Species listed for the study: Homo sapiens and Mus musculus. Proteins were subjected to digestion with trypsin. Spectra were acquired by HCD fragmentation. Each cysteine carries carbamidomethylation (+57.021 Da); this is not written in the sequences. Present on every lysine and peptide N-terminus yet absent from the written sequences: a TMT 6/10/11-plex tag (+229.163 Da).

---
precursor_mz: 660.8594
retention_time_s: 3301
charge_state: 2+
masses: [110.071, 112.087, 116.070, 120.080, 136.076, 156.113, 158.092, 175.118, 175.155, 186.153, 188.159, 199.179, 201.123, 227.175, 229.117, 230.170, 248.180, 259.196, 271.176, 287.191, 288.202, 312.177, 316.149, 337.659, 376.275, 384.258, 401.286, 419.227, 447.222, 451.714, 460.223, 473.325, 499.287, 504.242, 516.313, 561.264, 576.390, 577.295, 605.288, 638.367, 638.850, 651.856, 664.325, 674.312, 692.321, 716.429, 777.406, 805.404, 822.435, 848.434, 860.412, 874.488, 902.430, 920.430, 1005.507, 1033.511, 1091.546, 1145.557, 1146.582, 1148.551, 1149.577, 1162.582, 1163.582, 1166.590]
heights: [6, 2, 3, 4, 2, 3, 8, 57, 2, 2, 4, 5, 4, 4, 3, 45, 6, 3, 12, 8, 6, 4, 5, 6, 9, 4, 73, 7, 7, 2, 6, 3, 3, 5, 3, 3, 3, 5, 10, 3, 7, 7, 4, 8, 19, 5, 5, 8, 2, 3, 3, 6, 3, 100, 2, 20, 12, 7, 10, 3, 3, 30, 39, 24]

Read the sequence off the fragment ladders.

Taking the precursor at m/z 660.8594 with its charge of 2+, we get a neutral mass of 1319.704 Da.

The y series goes from the C-terminus, and its starting value is water plus a proton (19.018):
y1 175.118: +156.100 = R
y2 288.202: +113.084 = L/I
y3 401.286: +113.084 = L/I
y4 516.313: +115.027 = D
y6 716.429: +200.116 = a gap consistent with L/I + S, or T + V
y8 874.488: +158.059 = a gap consistent with A + S, or G + T
Between the last y ion and the whole peptide (MH+): 446.22 = a gap consistent with C(+57.02) + G, after taking off the terminal +229.16

Reading the b ions from the N-terminus, with a proton (1.007) as the start:
b1 287.191: +286.184 = G with the terminal +229.16
b2 447.222: +160.031 = C(+57.02)
b3 504.242: +57.020 = G
b4 605.288: +101.046 = T
b5 692.321: +87.033 = S
b6 805.404: +113.083 = L/I
b7 920.430: +115.026 = D
b8 1033.511: +113.081 = L/I
Mass difference, last b ion to MH+ minus H2O: 269.19 = a gap consistent with L/I + R

The sequence assigned to this spectrum is GCGTSLDLLR, and its computed mass is 1319.707 Da. Telling L from I takes more than these masses.

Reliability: 0.99
Fragment assignments:
Imm-R-NH3 112.087
y1-NH3 158.092
y1 175.118
int. LL-CO 199.179
int. SL 201.123
int. LL 227.175
int. LD 229.117
whole tag 230.170
a1 259.196
y2-NH3 271.176
b1 287.191
y2 288.202
int. SLD 316.149
y3-NH3 384.258
y3 401.286
a2 419.227
b2 447.222
y4-NH3 499.287
b3 504.242
y4 516.313
a4 577.295
b4 605.288
parent-H2O²⁺ 651.856
a5 664.325
b5-H2O 674.312
b5 692.321
y6 716.429
a6 777.406
b6 805.404
y8 874.488
b7 920.430
b8 1033.511